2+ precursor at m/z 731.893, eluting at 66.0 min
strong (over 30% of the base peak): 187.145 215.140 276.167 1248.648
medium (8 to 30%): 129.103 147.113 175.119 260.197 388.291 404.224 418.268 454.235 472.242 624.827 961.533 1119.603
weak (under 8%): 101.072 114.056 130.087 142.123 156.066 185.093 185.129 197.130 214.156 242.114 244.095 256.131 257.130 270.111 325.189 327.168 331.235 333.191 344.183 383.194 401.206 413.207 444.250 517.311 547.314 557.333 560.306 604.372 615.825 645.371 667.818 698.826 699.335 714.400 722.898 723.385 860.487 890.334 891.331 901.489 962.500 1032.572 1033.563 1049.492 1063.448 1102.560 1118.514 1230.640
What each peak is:
m/z 101.072: imm. Q
m/z 129.103: y1-H2O
m/z 130.087: y1-NH3
m/z 147.113: y1
m/z 187.145: a2
m/z 197.130: b2-H2O
m/z 215.140: b2
m/z 260.197: y2
m/z 344.183: b3
m/z 388.291: y3
m/z 401.206: int(IESA)
m/z 413.207: b4-H2O
m/z 560.306: y10++
m/z 604.372: y5
m/z 615.825: y11-H2O++
m/z 624.827: y11++
m/z 723.385: parent-NH3++
m/z 860.487: y7
m/z 961.533: y8
m/z 1032.572: y9
m/z 1119.603: y10
m/z 1230.640: y11-H2O
m/z 1248.648: y11
Proposed peptide: TIESATQQTDKLK
Confidence: high
Molecular formula: C61H107N17O24; Monoisotopic mass: 1461.7675 Da; Share of listed intensity explained: 58%; Cleavages seen: 9 of 12; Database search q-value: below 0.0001; Observed mass: 1461.771 Da; Stretches of unproven order: T1-I2, T9-D10

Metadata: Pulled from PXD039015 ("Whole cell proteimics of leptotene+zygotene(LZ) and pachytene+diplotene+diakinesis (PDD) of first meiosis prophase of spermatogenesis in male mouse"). In terms of species, the sample is from Mus musculus. The proteins underwent trypsin digestion. Mass spectrometer: Q Exactive Plus. Fragmentation method: HCD.